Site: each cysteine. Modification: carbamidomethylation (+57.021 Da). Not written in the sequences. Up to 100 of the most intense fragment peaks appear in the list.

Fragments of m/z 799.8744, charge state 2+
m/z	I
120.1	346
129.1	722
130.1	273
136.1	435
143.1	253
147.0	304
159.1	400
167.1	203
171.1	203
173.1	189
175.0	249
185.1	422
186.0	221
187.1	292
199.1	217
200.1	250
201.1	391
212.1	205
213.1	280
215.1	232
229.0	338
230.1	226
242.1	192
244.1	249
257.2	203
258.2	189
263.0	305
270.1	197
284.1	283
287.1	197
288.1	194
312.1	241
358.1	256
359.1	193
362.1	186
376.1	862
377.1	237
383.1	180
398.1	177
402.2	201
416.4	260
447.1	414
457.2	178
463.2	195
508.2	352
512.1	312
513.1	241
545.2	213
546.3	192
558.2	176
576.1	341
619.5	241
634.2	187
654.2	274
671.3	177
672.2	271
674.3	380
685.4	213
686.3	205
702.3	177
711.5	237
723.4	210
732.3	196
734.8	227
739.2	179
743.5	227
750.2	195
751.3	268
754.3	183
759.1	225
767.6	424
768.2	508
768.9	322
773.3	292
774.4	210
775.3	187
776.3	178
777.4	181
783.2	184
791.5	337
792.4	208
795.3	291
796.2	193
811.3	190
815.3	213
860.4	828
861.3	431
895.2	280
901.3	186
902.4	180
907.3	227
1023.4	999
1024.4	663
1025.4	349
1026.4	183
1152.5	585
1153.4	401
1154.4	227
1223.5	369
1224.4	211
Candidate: (+42.01)-ADM(+15.99)AEYSVEELRK
How sure: almost certain, 99%
Modified residues: acetylation on the N-terminus and oxidation on M3
Mass error: +3.0 ppm
Explained intensity: 33%
Bond coverage: 9 of 12
Observed mass: 1597.734 Da
Residues whose order the peaks leave open: A1-D2, E10-R12
Annotated peaks: {"y1": 147.0, "y4": 545.2, "y5": 674.3, "y6": 773.3, "y7": 860.4, "y8": 1023.4, "y8^2": 512.1, "y9": 1152.5, "y10": 1223.5, "b2": 229.0, "b3": 376.1, "b4": 447.1, "b5": 576.1, "b6": 739.2, "b8-H2O": 907.3, "a2": 201.1, "imm. Y": 136.1, "b3 isotope": 377.1, "y7 isotope": 861.3, "y8 isotope": 1024.4, "y9 isotope": 1153.4, "y10 isotope": 1224.4}

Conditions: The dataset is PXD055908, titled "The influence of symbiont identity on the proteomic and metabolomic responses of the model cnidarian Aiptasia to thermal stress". The origin of the sample is Exaiptasia diaphana. Sample details: material: host tissue fraction (symbionts removed). Protease for the digest: trypsin. MS2 spectra: HCD, acquired on Orbitrap Fusion Lumos. Low-resolution MS/MS; allow 0.5 m/z on fragment masses.